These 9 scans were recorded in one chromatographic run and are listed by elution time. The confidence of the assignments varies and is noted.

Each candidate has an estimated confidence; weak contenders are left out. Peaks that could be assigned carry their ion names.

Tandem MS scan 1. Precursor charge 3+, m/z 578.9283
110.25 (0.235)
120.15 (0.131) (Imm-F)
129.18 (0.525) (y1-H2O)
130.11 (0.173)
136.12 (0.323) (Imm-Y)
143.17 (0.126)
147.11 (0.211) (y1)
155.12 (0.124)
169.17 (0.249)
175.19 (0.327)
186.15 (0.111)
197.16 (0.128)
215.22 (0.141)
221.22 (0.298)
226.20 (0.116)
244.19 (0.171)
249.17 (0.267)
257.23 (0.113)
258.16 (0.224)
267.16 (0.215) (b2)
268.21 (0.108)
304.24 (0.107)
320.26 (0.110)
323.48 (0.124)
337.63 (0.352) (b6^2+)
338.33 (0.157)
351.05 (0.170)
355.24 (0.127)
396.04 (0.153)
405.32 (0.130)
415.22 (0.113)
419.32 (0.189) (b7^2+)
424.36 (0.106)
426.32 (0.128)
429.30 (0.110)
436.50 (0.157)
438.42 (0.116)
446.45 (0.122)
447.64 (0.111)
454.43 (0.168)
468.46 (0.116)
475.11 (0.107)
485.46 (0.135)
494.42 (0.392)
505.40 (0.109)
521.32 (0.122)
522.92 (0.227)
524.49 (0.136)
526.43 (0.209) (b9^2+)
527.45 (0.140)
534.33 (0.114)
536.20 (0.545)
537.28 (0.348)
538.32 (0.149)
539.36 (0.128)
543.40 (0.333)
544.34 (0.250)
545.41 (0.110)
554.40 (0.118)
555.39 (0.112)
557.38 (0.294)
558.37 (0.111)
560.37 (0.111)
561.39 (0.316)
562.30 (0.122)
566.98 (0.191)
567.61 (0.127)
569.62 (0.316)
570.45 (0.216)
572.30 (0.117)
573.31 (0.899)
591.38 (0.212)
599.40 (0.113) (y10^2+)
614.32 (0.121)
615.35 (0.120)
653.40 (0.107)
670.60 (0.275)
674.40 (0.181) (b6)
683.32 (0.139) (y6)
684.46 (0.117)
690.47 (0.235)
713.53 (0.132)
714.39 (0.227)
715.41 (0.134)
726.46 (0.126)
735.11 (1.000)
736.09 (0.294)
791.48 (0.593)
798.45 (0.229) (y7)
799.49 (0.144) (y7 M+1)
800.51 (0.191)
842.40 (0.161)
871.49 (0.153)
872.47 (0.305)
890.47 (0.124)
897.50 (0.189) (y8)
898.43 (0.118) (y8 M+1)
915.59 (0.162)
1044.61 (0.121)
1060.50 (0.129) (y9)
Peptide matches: {"HEAAQHYVDAGTC[Carbamidomethyl]FK as its M+1 isotope": "99%"}
Residues the ladder does not order: H1-E2, A3-Q5, A10-F14

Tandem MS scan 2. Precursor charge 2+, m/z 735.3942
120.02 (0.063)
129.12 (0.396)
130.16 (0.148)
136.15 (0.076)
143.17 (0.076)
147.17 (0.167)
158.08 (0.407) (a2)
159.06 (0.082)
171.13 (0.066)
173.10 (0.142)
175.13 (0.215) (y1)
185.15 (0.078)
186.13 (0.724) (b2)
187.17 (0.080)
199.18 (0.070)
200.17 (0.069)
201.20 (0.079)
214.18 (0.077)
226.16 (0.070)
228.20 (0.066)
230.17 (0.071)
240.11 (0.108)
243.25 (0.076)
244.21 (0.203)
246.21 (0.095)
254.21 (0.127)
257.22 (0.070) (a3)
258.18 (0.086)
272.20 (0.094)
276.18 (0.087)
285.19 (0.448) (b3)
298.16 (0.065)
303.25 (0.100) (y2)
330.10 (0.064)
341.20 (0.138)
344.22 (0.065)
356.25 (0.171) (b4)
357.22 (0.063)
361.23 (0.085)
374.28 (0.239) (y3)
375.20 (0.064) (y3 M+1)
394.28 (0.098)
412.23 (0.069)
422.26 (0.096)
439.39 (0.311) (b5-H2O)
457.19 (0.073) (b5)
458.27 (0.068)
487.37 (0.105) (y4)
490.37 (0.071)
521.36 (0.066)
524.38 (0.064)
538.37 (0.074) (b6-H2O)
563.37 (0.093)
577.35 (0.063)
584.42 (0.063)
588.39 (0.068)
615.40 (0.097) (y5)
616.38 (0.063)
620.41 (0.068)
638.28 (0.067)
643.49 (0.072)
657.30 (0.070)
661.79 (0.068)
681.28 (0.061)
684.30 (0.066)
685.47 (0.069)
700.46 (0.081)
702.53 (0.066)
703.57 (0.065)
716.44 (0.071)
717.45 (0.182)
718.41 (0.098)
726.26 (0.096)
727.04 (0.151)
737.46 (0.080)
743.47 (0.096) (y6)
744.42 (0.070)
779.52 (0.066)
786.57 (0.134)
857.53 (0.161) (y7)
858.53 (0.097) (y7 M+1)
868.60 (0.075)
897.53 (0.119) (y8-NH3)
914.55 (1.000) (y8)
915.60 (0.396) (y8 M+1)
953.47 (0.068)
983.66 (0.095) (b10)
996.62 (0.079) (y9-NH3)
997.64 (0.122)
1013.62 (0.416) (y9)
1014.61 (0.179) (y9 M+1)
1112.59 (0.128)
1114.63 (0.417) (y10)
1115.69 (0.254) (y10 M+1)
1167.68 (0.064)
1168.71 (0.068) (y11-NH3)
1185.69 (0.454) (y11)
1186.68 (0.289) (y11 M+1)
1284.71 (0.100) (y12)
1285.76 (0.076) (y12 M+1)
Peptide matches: {"[Carbamidomethyl]-GAVATVGNQQIAQR": "70%"}

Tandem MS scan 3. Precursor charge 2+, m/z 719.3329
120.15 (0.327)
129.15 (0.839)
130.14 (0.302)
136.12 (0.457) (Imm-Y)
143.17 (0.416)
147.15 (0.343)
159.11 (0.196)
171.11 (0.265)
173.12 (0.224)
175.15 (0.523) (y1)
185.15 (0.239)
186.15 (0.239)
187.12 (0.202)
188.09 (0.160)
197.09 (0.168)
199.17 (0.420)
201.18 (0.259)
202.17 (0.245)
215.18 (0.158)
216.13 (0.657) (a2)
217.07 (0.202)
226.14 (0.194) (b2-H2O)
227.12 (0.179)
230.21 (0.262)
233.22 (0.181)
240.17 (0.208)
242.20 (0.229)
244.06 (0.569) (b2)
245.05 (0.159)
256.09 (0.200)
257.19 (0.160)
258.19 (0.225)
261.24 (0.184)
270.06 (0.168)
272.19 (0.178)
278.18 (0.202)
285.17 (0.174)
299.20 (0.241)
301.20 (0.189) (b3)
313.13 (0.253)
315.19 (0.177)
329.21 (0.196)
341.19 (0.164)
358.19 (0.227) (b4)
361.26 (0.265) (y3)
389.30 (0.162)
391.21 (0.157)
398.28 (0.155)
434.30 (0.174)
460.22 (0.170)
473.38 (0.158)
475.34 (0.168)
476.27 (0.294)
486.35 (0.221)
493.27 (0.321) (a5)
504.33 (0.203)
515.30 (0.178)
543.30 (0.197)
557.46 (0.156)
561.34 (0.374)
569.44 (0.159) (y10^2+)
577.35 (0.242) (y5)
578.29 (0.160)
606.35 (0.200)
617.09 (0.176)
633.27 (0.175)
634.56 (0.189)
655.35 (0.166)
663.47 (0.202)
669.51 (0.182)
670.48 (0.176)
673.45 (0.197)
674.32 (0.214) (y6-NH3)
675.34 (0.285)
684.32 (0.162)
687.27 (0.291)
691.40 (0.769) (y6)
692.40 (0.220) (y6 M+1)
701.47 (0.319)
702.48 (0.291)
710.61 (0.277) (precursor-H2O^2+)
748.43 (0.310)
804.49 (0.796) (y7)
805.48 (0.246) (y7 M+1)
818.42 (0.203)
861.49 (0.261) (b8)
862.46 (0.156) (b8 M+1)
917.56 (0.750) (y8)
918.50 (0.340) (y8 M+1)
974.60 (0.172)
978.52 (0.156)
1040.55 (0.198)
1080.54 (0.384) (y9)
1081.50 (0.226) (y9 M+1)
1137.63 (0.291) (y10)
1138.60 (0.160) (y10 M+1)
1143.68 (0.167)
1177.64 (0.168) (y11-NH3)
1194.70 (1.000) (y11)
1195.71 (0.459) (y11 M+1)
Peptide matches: {"[Carbamidomethyl]-GEGGYLINSEGER": "55%", "GE[Carbamidomethyl]GGYLINSEGER": "15%"}
The peaks do not settle the modification site.

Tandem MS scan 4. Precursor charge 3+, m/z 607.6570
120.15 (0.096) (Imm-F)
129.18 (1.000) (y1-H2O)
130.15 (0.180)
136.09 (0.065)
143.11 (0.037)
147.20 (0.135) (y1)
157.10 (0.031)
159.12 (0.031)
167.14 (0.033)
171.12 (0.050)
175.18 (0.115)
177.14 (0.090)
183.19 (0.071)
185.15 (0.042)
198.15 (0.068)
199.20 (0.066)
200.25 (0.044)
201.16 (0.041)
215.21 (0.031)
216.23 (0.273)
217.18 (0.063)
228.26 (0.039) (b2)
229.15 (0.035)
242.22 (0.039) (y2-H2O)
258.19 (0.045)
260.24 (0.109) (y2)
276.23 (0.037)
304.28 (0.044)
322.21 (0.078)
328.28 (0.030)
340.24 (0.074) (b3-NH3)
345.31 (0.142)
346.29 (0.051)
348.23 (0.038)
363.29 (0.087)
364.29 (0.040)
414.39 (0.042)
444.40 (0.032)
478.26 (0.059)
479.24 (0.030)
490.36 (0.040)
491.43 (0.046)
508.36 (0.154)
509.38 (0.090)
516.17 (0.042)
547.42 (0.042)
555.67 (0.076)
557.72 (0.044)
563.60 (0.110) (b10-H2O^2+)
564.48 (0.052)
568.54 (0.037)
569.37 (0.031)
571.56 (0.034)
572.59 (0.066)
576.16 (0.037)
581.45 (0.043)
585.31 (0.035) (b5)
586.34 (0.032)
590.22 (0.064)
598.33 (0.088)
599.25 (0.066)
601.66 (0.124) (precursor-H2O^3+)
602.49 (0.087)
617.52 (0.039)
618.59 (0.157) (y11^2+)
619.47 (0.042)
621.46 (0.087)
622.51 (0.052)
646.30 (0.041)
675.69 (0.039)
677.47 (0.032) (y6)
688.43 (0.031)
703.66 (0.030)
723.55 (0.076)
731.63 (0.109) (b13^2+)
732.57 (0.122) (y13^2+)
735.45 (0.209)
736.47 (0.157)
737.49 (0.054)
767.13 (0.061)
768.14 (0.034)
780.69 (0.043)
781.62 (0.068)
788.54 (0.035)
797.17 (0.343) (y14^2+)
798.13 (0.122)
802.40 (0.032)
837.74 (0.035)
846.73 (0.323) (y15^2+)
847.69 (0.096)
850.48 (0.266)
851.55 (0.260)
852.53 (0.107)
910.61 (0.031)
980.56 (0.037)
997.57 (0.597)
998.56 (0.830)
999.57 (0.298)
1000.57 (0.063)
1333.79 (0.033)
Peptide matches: {"KVEIDGREESFNGVIK as its M+1 isotope": "99%"}
Residues the ladder does not order: I4-D5, G6-S10, F11-G13

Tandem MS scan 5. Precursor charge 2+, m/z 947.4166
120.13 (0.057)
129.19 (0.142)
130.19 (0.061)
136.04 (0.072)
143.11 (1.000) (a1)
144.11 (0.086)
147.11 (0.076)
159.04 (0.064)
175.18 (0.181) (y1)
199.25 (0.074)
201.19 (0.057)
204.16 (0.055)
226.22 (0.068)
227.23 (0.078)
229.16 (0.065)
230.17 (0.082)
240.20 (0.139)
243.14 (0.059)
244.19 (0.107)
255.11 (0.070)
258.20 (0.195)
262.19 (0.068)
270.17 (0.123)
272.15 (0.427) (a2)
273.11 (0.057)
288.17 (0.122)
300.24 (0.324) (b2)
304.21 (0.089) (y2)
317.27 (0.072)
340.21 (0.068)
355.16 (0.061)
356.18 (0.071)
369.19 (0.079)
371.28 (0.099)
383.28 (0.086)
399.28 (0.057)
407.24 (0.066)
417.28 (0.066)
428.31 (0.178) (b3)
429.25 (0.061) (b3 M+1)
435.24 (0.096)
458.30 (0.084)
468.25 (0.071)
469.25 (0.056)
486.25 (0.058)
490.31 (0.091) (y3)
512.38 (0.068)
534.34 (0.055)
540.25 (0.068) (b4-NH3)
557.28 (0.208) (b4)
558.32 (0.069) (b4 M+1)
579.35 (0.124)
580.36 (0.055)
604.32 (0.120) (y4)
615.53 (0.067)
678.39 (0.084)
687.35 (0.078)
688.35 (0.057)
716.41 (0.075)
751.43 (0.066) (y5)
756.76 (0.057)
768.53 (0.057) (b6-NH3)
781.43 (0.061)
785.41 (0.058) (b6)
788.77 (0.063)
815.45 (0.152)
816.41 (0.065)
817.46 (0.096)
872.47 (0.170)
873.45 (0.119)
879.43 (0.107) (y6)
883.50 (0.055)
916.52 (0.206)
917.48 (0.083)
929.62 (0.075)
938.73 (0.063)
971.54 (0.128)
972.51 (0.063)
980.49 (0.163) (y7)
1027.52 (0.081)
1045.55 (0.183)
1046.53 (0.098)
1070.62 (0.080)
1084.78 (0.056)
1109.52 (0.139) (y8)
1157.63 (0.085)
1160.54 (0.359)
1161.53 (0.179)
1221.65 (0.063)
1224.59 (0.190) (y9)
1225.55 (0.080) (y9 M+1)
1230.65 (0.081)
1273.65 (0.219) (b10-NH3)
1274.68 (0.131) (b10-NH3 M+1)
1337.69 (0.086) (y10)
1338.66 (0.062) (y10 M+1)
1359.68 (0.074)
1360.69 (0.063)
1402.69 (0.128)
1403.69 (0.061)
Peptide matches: {"[Carbamidomethyl]-LEQELDETQM[Oxidation]NWER": "65%", "LE[Carbamidomethyl]QELDETQM[Oxidation]NWER": "5%"}
The peaks do not settle the modification site.

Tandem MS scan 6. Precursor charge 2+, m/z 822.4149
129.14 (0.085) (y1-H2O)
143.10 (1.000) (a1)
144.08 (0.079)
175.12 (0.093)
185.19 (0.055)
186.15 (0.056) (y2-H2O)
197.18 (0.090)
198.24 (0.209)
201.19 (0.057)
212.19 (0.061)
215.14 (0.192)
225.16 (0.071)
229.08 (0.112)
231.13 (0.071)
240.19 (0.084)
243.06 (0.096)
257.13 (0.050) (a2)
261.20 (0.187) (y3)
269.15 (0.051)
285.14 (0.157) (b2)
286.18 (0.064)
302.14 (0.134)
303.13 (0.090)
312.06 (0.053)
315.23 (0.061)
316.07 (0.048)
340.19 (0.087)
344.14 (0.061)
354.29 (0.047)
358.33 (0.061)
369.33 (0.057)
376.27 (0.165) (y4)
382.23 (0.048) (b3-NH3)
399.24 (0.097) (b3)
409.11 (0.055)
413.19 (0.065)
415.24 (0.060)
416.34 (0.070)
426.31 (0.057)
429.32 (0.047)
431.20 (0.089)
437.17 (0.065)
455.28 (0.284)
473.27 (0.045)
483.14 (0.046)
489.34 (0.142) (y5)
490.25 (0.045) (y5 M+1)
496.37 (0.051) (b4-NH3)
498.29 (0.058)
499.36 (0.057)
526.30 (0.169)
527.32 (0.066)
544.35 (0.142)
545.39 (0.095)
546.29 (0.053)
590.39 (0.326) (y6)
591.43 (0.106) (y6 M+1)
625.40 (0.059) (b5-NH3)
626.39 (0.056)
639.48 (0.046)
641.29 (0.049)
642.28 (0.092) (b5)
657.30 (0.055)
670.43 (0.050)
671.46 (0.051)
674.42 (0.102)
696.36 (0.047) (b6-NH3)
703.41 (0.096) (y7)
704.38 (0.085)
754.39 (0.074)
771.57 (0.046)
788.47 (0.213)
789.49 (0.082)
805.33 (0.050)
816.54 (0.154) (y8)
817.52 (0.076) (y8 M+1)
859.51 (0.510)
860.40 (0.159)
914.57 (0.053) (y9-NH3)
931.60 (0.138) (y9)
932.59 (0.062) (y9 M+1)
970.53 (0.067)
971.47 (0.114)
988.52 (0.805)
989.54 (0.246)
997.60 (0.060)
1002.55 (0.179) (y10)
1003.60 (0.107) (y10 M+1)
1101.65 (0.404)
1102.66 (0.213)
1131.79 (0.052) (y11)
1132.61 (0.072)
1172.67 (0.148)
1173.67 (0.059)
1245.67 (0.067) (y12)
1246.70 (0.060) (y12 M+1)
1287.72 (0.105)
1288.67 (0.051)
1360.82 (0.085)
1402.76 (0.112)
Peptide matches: {"[Carbamidomethyl]-INNNEADLITLDGGK": "60%"}

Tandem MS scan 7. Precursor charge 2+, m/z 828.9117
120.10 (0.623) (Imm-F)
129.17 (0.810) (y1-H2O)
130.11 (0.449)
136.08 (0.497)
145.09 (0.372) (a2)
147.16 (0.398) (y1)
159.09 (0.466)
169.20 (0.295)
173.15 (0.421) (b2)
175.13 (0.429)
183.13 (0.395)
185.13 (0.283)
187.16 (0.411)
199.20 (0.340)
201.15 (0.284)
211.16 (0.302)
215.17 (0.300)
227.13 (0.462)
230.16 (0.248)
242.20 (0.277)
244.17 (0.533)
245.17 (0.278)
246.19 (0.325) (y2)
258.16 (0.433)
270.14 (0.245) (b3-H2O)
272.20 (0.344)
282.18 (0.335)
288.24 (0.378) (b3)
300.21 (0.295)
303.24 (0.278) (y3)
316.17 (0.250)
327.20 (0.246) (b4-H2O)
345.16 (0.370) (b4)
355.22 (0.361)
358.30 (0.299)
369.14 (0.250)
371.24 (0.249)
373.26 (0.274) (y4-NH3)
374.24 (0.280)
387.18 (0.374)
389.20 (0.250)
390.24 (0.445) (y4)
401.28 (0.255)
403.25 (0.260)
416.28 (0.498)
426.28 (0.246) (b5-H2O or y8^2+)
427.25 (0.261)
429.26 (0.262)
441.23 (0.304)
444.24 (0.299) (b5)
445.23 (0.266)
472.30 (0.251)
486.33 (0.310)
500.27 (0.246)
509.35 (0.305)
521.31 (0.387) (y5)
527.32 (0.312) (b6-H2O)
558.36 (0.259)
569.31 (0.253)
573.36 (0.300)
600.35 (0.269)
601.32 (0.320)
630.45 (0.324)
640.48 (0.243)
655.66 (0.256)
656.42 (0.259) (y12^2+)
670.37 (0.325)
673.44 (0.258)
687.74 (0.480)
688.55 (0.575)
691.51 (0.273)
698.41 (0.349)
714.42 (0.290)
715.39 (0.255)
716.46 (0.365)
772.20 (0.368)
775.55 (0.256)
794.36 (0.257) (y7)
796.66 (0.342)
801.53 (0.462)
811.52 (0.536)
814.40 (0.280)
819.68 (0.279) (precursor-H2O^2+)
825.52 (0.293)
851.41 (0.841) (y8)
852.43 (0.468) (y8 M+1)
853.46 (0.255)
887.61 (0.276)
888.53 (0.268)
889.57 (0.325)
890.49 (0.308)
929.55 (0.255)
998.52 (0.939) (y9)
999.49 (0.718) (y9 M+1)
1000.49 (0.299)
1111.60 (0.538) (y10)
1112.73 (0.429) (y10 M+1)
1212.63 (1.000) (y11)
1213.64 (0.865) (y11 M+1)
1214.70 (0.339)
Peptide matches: {"TADGVTLFGC[Carbamidomethyl]IMSGVK as its M+1 isotope": "99%"}
Residues the ladder does not order: T1-A2, C10-I11

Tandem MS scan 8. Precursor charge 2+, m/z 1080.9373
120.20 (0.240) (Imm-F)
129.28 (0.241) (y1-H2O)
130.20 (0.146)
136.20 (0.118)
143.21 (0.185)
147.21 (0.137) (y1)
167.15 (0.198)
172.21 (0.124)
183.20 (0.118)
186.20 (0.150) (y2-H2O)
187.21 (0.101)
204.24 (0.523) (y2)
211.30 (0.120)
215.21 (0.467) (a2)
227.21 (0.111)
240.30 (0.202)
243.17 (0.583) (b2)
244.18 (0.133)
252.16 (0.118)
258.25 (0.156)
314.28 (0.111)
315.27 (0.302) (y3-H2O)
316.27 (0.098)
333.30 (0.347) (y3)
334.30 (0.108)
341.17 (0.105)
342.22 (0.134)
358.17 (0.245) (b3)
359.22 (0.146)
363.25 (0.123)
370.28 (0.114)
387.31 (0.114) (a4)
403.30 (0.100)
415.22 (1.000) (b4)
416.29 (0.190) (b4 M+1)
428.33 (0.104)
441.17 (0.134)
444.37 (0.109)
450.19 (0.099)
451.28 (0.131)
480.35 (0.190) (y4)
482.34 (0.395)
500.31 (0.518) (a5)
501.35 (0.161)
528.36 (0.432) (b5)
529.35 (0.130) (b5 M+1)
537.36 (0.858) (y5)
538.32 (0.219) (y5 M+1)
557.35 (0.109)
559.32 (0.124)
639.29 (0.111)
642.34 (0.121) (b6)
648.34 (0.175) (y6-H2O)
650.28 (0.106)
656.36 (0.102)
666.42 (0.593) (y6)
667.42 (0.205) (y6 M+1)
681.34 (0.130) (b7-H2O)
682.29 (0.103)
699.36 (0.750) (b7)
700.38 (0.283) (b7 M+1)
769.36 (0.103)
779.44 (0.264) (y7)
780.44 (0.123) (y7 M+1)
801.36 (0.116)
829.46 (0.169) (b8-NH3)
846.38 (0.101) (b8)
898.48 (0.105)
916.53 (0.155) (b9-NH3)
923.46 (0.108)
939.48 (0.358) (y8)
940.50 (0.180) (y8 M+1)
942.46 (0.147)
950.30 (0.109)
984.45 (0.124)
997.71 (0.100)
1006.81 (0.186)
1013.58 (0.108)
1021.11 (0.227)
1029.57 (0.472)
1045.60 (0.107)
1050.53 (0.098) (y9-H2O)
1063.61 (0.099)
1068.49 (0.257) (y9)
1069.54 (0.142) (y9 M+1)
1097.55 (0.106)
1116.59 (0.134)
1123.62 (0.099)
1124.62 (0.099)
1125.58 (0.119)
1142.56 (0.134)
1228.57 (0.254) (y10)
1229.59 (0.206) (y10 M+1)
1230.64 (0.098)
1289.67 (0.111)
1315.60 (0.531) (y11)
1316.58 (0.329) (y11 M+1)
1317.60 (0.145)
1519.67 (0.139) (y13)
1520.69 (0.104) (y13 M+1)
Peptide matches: {"C[Pyro-carbamidomethyl]VDGINGFSC[Carbamidomethyl]EC[Carbamidomethyl]IEGFEGK": "75%"}

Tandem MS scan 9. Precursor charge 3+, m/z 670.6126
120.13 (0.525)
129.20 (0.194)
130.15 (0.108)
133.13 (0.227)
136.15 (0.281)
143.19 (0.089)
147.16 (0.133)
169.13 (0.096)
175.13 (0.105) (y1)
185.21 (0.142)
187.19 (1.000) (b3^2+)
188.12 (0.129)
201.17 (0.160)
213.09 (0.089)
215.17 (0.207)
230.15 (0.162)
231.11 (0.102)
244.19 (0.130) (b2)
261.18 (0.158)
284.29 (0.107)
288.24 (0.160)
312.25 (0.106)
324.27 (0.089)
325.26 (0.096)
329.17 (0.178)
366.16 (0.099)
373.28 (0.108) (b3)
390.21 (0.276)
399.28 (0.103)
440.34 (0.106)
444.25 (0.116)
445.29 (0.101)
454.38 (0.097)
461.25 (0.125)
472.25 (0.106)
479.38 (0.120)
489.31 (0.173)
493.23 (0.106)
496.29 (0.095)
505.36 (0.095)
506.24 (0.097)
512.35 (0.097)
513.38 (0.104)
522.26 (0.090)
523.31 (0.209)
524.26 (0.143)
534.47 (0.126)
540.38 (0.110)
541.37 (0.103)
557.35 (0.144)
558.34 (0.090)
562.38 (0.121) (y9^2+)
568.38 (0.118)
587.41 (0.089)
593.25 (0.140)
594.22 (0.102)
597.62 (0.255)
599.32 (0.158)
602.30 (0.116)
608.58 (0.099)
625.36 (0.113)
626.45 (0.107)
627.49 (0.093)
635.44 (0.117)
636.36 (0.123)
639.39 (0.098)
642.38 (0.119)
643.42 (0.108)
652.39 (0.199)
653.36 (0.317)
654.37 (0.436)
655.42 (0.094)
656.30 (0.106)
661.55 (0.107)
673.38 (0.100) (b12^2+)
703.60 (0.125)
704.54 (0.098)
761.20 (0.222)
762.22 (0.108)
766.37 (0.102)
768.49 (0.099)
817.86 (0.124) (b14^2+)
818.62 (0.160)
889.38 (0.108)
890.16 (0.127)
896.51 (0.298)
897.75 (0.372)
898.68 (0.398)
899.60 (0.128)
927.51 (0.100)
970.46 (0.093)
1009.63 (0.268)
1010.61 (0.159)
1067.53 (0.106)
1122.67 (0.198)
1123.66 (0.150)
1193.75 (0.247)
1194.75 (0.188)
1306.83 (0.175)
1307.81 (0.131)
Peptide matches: {"ENEDVAVEMQEAC[Carbamidomethyl]EEAR as its M+1 isotope": "25%"}

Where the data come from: The material is from Exaiptasia diaphana. Experimental condition: material: host tissue fraction (symbionts removed). The peptides come from proteins digested with trypsin. Run on Orbitrap Fusion Lumos, fragmented with HCD. Expect fragment mass errors of up to 0.5 m/z.